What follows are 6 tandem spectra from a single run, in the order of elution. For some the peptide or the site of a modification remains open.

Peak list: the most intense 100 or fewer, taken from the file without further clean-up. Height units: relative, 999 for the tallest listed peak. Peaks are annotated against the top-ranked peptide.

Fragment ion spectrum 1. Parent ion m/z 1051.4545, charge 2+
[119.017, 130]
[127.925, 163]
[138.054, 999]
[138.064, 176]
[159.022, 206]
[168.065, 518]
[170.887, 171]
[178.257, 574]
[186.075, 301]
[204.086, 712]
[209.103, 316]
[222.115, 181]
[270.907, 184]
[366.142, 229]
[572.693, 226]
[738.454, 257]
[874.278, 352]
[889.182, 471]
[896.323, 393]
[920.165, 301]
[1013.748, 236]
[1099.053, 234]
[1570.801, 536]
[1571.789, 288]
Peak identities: no assignments
Proposed peptides: no peptide assigned
Neutral mass: 2100.894 Da

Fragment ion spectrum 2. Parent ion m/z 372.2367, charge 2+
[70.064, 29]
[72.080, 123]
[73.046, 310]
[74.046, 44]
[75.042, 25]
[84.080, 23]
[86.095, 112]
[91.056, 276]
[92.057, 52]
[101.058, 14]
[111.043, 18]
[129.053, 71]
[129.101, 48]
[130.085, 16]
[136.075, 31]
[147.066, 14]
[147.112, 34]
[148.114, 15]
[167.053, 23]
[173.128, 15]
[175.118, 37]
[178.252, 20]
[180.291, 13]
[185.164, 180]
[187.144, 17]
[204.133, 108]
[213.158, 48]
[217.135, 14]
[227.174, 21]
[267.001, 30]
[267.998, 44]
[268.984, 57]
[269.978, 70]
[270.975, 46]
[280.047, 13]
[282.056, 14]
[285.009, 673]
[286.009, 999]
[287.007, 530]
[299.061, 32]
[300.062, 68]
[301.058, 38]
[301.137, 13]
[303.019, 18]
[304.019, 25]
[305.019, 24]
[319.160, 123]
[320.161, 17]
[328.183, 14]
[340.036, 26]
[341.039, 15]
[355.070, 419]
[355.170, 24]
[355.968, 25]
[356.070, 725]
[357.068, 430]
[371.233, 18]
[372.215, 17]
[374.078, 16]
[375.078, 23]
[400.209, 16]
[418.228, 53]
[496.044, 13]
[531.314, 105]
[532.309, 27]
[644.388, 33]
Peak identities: 147.112 y1 +K, 204.133 y2 +G, 319.160 y3 +D, 418.228 y4 +V, 531.314 y5 +L, 644.388 y6 +L, 213.158 b2 +VL, 129.101 y1-H2O, 130.085 y1-NH3, 400.209 y4-H2O, 185.164 a2, 72.080 imm. V, 84.080 imm. K-NH3, 86.095 imm. L/I, 320.161 y3 isotope
Proposed peptides:
1) VLLVDGK (90%)
Mods: none
Precursor mass error: -0.1 ppm
Bond coverage: 6 of 6
Neutral mass: 742.459 Da

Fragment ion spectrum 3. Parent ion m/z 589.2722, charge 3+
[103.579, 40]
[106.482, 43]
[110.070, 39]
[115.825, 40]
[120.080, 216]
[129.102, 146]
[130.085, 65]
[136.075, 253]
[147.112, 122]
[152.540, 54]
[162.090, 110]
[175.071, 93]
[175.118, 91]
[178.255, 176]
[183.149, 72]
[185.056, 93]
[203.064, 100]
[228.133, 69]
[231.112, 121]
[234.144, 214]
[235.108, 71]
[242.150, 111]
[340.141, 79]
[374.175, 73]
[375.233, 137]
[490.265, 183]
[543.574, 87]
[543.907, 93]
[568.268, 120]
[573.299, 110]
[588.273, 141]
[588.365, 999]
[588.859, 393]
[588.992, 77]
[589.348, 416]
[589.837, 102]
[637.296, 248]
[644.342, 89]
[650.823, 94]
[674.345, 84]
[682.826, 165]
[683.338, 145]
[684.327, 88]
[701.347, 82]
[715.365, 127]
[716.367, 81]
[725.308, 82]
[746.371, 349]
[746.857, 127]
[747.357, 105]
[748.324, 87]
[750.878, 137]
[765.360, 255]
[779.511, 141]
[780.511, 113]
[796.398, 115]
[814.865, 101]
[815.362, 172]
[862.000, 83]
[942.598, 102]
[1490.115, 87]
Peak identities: no assignments
Proposed peptides: no reliable match
Neutral mass: 1764.795 Da

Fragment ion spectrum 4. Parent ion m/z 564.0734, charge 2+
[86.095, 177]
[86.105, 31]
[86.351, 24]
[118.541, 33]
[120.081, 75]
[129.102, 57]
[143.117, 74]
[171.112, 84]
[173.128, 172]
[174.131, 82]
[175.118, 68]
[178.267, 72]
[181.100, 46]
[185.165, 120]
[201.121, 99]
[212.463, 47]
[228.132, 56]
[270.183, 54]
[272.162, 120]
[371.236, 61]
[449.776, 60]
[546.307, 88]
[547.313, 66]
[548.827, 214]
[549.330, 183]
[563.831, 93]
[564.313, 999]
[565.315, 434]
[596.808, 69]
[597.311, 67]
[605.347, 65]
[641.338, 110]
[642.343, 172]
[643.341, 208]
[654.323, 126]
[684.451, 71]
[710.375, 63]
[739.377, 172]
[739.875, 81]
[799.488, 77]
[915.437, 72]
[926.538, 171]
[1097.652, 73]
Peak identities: no assignments
Proposed peptides: unknown
Neutral mass: 1126.132 Da

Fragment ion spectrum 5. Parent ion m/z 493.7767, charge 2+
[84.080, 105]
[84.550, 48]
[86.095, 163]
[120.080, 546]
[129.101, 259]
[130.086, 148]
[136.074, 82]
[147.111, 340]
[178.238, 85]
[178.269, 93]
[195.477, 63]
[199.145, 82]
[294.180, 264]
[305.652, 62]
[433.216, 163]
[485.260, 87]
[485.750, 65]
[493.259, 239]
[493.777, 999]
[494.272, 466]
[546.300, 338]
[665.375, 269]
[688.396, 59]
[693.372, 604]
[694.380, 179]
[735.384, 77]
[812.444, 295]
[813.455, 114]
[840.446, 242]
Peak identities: 147.111 y1 +K, 294.180 y2 +F, 433.216 b3 +RFE, 546.300 b4 +I, 693.372 b5 +F, 840.446 b6 +F, 129.101 y1-H2O, 130.086 y1-NH3, 665.375 y5-H2O, 812.444 y6-H2O, 485.260 parent-NH3++, 493.777 parent++, 84.080 imm. K-NH3, 86.095 imm. L/I, 120.080 imm. F, 694.380 b5 isotope
Proposed peptides:
1) RFEIFFK (65%)
2) something else (35%)
Neutral mass: 985.539 Da

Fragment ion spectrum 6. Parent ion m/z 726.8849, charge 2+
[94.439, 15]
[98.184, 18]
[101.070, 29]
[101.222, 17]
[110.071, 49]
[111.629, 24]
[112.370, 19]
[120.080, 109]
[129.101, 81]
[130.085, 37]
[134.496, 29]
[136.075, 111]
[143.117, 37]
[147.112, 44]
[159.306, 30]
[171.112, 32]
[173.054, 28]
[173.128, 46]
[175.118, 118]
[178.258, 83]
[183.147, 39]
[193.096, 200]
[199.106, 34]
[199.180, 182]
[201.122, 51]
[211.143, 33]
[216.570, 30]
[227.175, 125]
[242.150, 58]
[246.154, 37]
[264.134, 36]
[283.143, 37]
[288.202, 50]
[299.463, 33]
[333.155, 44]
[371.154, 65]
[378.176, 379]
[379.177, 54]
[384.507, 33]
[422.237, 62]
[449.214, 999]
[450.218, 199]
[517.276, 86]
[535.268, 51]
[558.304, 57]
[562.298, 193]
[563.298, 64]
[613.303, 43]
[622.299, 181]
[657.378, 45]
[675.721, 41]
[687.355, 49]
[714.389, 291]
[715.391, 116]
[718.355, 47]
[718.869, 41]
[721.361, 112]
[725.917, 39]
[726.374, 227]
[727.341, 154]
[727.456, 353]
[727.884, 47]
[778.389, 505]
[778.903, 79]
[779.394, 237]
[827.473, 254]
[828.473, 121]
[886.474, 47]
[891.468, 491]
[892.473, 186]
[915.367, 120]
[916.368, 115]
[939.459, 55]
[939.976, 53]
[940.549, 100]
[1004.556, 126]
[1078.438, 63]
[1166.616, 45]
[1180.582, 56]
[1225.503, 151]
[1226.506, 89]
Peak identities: no assignments
Proposed peptides: unidentified
Neutral mass: 1451.755 Da

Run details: Proteins were cut into peptides with trypsin. Fragmentation technique: HCD.